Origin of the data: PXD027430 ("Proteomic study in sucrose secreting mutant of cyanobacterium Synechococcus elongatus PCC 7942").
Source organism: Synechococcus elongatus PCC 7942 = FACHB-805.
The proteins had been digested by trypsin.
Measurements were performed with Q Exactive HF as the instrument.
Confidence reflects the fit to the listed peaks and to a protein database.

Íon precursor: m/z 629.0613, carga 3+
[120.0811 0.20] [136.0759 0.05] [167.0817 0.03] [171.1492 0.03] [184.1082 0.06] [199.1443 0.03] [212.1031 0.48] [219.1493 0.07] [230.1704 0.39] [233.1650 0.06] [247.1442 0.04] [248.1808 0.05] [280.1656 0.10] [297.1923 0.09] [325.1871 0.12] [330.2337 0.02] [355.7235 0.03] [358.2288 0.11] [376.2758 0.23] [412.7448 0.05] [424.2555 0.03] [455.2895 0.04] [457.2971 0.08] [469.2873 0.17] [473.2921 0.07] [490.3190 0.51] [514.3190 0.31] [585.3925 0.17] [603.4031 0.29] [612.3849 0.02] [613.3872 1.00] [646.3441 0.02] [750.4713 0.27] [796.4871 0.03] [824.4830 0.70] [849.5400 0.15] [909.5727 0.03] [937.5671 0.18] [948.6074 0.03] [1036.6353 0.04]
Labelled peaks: b4+ at 613.39, b6+ at 824.48, y2+ at 490.32, internal-PN at 212.10, tag ion at 230.17, b3+ at 514.32, y3+ at 603.40, y4+ at 750.47, y1+ at 376.28, imm(F) at 120.08, b7+ at 937.57, y3-H2O+ at 585.39, y5+ at 849.54, internal-PNI at 325.19, b1+ at 358.23, b2+ at 457.30, y2-NH3+ at 473.29, internal-VF-CO at 219.15, internal-PN-CO at 184.11, b8+ at 1036.64, internal-VF at 247.14, y6+ at 948.61, internal-VV-CO at 171.15, a7+ at 909.57, internal-VV at 199.14, internal-VPNI at 424.26, a6+ at 796.49, a1+ at 330.23
Sequence: [+229.1629]-QVGVPNIVVFLNK[+229.1629] (99%)
Modified residues: a TMT 6/10/11-plex tag on the N-terminus and a TMT 6/10/11-plex tag on K13 | Backbone bonds with an ion: 11 of 12 | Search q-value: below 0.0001 | Source protein: Elongation factor Tu (tuf, P33171) | Species: Synechococcus elongatus